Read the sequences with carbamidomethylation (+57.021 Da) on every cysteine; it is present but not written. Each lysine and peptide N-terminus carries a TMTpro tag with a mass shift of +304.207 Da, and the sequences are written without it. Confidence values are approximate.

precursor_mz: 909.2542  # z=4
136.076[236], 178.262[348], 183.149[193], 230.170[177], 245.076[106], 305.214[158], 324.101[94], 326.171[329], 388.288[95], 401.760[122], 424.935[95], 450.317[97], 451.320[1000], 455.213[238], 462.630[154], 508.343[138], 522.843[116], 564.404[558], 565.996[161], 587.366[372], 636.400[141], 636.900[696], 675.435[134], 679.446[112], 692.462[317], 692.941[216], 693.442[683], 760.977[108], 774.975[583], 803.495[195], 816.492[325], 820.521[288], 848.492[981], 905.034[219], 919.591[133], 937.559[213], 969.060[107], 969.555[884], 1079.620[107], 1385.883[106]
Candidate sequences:
  KHGLEVIYM[Oxidation]IEPIDEYCVQQLK, 0.99
PTMs: oxidation on M9; Chemical formula: C146[13C]21H268N32[15N]6O46S2; Monoisotopic mass: 3632.9768 Da; Protein match: Heat shock protein HSP 90-alpha (Hsp90aa1, P07901); Location: 514-535; Taxon: Mus musculus
Annotation: 136.076: imm Y, 245.076: internal DE, 305.214: cleaved tag, 324.101: internal YC, 326.171: internal PID, 424.935: b6+++, 451.320: y1, 455.213: internal EPID, 462.630: b7+++, 522.843: b4++, 564.404: y2, 565.996: b9+++, 587.366: b5++, 636.900: b6++, 675.435: y3-NH3, 692.462: y3, 693.442: b7++, 774.975: b8++, 803.495: y4-NH3, 820.521: y4, 848.492: b9++, 905.034: b10++, 919.591: y5, 969.555: b11++, 1079.620: y6, 1385.883: b7

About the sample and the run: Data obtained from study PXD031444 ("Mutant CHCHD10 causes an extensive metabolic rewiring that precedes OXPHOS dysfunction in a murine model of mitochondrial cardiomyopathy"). Origin (species): Mus musculus. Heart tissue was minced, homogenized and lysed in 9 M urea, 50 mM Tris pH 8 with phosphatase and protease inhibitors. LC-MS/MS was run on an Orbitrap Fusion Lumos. Recorded for this sample: material: heart. Digestion of the proteins employed trypsin. The instrument in this experiment was Orbitrap Fusion Lumos; ions were fragmented by HCD.